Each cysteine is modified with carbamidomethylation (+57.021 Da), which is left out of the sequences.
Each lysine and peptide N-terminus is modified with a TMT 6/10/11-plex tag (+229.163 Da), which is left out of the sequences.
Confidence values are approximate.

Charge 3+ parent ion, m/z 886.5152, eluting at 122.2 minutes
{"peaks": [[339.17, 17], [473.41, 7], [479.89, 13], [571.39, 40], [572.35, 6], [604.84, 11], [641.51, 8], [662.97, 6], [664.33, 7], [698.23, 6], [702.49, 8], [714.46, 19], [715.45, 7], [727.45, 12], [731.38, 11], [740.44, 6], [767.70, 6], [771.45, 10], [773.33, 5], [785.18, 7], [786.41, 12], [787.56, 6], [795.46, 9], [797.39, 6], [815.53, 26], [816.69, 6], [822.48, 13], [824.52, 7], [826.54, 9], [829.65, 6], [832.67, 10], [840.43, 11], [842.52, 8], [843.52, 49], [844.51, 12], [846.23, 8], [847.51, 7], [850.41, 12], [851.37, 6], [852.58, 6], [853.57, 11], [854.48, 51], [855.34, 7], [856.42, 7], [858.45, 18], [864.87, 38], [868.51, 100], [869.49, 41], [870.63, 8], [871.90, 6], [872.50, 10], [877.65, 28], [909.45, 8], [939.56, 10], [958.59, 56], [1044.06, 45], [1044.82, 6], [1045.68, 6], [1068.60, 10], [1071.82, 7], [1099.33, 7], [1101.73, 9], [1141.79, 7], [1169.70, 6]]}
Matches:
1. LLN[Deamidated]GPDVETGTSTAIPQKK, secure
Mods: deamidation on N3; Chemical formula: C109[13C]12H204N25[15N]3O37; Matched intensity: 36%; Backbone bonds with an ion: 10 of 18; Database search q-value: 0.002; Protein's organism: Mus musculus; Measured neutral mass: 2656.524 Da
Ion assignments: 958.59 y4; 479.89 y4^2; 1071.82 y5; 795.46 y11^2; 909.45 y13^2; 1044.06 y16^2; 1101.73 y17^2; 571.39 b3; 840.43 b6; 939.56 b7; 1068.60 b8; 1169.70 b9; 664.33 b11^2; 850.41 b15^2; 1141.79 b18^2; 843.52 y3-18; 822.48 b6-18; 604.84 b10-18^2; 572.35 b3 M+1; 844.51 y3-18 M+1

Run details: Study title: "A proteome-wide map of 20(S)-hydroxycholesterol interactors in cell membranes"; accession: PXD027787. Source organism: Mus musculus. Sample details: strain: NIH3T3; material: cell lysate; extract: biotinylated 20(S)-hydroxycholesterol probe pulldown; method: TMT6plex labelling, real-time search. Protease for the digest: trypsin. Frag. method: CID. Fragment tolerance: 0.5 m/z.